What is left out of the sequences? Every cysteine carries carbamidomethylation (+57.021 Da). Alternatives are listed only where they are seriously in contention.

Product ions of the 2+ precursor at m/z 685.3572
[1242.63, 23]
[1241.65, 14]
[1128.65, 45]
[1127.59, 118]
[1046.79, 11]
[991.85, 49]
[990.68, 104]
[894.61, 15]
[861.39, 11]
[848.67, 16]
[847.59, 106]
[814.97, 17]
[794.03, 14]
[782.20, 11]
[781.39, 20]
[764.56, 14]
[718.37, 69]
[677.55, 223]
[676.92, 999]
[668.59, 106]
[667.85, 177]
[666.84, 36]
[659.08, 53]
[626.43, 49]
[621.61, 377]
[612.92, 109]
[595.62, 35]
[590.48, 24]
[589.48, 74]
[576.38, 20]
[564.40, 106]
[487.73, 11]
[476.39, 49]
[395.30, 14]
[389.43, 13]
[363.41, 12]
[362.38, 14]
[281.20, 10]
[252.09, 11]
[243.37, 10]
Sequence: KNHE[+14.0157]EEISTLR
Certainty: 0.55
Competing matches: KNHEE[+14.0157]EISTLR, probability 0.35
The fragments leave the site open.
Precursor neutral mass: 1368.700 Da
Fragment matches, assuming the first:
mz,ion
476.39,y4
564.40,y9++
589.48,y5
590.48,y5 isotope
621.61,y10++
718.37,y6
781.39,b6
782.20,b6 isotope
847.59,y7
848.67,y7 isotope
990.68,y8
991.85,y8 isotope
1127.59,y9
1128.65,y9 isotope

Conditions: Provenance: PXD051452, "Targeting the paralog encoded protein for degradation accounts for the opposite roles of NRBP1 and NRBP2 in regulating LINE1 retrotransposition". Sample species: Homo sapiens. Recorded for this sample: strain: MCF-7; material: cells; extract: immunoprecipitate, in-gel trypsin digest. Protease used: trypsin. Fragment tolerance: 0.5 m/z.